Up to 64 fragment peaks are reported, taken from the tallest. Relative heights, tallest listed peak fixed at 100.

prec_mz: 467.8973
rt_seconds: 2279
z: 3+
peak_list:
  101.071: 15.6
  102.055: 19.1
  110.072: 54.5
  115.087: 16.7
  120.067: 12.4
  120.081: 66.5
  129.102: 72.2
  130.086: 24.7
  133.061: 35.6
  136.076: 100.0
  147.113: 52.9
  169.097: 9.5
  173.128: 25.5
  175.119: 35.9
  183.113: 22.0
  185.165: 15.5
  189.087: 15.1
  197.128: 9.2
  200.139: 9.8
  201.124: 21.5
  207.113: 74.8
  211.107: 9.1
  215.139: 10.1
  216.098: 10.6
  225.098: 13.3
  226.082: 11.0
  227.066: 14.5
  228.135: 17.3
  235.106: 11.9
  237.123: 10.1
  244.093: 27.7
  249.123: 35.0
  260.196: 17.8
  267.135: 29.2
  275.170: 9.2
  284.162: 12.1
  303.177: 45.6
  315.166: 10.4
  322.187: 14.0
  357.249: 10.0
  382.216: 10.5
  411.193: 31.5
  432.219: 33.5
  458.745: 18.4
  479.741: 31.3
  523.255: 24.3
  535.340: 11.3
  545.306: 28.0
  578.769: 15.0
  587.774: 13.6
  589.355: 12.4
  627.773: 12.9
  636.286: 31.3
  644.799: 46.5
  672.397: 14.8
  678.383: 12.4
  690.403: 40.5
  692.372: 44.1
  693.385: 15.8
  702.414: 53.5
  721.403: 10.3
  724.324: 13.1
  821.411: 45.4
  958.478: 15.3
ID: LNESHEFLEQR
Reliability: near certain
Modified residues: none; Elemental formula: C60H92N18O21; Theoretical neutral mass: 1400.6684 Da; Mass error: +1.2 ppm; Matched intensity: 37%; Bonds covered: 10 of 10; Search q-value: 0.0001; Protein: Ankyrin repeat protein 1 (GL50803_0040390, A8B7M2); Location: 970-980; Residues the ladder does not order: none
Annotation:
Q immonium: 101.07
E immonium: 102.06
H immonium: 110.07
F immonium: 120.08
y(1): 175.12
a(2): 200.14
b(2)-NH3: 211.11
b(2): 228.14
y(2): 303.18
y(3): 432.22
y(7)^2: 479.74
y(8)^2: 523.26
y(4): 545.31
y(9)-H2O^2: 578.77
y(9)^2: 587.77
y(10)-NH3^2: 636.29
y(10)^2: 644.80
y(5): 692.37
y(6): 821.41
y(7): 958.48

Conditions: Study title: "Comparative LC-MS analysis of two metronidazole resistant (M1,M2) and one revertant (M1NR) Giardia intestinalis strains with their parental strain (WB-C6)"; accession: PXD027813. The origin of the sample is Giardia lamblia ATCC 50803. Trophozoites grown to 80% confluence in TYI-S-33, PBS-washed pellets lysed in octyl glucopyranoside/6 M urea, reduced, alkylated, on-filter trypsin digest; label-free 150 min C18 reversed-phase gradient on Q Exactive Plus Orbitrap. Sample details: material: trophozoite cells; medium: TYI-S-33; strain: WB-C6; genotype: parental, metronidazole sensitive. The protease used was trypsin. Note that the data were acquired on Q Exactive Plus with HCD fragmentation.